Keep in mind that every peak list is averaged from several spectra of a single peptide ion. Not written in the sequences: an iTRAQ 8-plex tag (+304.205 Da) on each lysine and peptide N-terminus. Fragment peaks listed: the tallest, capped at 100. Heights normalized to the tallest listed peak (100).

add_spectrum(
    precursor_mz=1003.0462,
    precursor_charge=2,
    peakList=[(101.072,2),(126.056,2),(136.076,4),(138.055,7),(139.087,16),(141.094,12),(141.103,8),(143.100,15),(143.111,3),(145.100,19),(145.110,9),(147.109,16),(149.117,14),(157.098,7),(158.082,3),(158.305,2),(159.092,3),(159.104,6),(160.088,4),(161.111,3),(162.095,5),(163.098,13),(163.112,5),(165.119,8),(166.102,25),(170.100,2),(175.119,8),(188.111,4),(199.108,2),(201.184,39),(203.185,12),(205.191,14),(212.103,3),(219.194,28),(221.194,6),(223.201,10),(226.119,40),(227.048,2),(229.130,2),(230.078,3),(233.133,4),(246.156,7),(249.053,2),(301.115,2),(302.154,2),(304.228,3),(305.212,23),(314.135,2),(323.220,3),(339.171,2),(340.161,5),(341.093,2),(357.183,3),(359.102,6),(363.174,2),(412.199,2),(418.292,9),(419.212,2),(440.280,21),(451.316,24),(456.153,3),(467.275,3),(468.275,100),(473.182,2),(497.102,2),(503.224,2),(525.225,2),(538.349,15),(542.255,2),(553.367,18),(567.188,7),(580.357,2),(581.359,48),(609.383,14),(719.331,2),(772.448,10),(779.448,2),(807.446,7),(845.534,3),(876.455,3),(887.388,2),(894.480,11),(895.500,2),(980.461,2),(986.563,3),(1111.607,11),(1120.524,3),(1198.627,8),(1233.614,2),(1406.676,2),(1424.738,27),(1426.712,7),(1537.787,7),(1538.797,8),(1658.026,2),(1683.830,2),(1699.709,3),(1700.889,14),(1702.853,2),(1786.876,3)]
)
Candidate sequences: {"YLPESPNQYASK": "99%"}
Modified residues: only the fixed ones | Elemental formula: C77[13C]14H141N21[15N]2O27 | Protein's organism: Escherichia coli
Annotation:
451.316	y1+ +K
538.349	y2+ +S
609.383	y3+ +A
772.448	y4+ +Y
1111.607	y7+ +PNQ
1198.627	y8+ +S
1424.738	y10+ +PE
1537.787	y11+ +L
468.275	b1+ +Y
581.359	b2+ +L
807.446	b4+ +PE
894.480	b5+ +S
1233.614	b8+ +PNQ
876.455	b5-H2O+
440.280	a1+
553.367	a2+
779.448	a4+
314.135	PES internal
340.161	PNQ internal
503.224	PNQY internal
525.225	PESPN internal
101.072	immonium Q
136.076	immonium Y
305.212	intact tag
1538.797	y11+ isotope

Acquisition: The sample material stems from Escherichia coli. Acquired with HCD fragmentation.